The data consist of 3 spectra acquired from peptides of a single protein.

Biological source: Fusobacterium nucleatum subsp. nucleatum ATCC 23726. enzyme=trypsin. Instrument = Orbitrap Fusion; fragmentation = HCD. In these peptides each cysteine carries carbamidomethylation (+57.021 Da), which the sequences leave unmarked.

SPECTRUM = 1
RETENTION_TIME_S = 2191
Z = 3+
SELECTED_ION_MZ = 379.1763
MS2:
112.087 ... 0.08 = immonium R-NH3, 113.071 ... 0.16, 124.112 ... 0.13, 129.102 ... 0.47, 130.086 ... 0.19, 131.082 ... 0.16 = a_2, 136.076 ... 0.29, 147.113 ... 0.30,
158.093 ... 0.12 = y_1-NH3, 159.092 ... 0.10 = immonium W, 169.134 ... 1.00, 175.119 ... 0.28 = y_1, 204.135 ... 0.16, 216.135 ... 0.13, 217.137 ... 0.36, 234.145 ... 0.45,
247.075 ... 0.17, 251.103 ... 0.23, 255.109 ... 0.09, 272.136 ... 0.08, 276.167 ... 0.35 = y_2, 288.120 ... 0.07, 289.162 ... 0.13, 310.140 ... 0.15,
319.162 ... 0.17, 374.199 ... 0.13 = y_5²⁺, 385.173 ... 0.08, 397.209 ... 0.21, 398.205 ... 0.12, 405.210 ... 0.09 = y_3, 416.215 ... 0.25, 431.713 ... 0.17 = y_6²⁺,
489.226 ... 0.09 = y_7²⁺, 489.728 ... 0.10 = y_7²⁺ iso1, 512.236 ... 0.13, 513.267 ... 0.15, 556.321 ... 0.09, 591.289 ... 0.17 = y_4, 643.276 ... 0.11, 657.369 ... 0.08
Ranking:
* GTDDRWETR (0.99)

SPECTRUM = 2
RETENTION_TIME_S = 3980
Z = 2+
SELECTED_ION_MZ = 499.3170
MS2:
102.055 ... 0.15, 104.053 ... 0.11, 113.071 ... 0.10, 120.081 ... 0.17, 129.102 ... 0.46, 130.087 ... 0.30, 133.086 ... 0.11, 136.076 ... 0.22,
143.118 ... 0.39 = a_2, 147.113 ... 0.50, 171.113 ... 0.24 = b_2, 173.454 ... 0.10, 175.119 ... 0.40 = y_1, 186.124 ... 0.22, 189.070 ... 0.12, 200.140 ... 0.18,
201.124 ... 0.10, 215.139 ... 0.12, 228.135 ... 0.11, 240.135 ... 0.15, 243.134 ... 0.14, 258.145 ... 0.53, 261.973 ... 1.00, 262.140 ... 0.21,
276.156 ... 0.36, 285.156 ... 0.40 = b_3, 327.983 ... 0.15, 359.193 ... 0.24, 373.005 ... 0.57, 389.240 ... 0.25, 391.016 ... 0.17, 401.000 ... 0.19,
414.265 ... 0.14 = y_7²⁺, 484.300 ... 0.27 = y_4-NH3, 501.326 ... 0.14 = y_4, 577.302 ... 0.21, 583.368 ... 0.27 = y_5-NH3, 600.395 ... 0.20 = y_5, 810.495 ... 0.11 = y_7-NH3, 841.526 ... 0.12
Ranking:
* GLNIVGLRR (0.99)

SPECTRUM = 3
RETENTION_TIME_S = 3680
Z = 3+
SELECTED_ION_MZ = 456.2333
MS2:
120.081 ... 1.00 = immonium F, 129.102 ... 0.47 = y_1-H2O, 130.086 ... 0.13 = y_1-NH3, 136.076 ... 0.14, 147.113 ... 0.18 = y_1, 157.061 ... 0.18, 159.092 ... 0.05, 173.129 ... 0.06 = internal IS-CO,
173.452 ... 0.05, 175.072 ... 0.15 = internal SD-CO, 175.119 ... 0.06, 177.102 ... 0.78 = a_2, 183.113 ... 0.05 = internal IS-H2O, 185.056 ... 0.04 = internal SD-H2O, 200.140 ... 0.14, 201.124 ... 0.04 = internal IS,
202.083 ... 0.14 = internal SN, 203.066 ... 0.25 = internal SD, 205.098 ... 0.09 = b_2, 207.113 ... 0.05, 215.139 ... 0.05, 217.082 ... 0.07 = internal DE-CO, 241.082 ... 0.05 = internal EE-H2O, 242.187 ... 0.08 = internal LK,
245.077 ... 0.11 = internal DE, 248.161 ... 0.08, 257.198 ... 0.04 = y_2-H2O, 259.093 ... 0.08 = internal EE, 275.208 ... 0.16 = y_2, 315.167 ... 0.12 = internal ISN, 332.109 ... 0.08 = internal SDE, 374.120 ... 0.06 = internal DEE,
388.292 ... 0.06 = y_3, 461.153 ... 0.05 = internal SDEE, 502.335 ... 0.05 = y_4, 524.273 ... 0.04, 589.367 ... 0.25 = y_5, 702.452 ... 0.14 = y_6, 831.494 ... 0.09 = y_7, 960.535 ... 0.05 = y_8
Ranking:
* GFSDEEISNLKK (0.99)

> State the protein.
Acyl-[acyl-carrier-protein]--UDP-N-acetylglucosamine O-acyltransferase (lpxA, Q8RFU2).

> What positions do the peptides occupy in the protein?
GTDDRWETR (97-105), GLNIVGLRR (191-199), GFSDEEISNLKK (201-212).

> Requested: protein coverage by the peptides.
Of 257 residues, they cover 30 (12%).